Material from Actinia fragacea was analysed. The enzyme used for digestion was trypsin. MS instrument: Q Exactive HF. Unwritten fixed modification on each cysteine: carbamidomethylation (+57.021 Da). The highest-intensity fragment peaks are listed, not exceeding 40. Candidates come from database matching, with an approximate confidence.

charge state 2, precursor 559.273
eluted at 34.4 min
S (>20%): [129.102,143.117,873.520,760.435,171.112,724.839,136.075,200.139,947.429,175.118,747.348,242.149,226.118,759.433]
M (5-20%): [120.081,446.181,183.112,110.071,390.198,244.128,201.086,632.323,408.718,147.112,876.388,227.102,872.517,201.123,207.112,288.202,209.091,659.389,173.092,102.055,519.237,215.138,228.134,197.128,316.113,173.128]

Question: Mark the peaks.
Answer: 129.102 = y1-18, 143.117 = a2, 171.112 = b2, 947.429 = y8, 747.348 = y6, 242.149 = b3, 390.198 = y3, 632.323 = y5, 147.112 = y1, 876.388 = y7, 102.055 = immonium E, 519.237 = y4, 316.113 = int AED

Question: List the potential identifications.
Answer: GLAEDIENEK
Estimated confidence: 99%
Lower-ranked matches: nothing close

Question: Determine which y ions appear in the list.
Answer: y1, y3, y4, y5, y6, y7 and y8.

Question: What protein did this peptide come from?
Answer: 116 kDa U5 small nuclear ribonucleoprotein component (LOC116306619, A0A6P8IZD7, Actinia tenebrosa), residues 695 to 704.

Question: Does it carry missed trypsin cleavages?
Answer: Missed cleavages: none.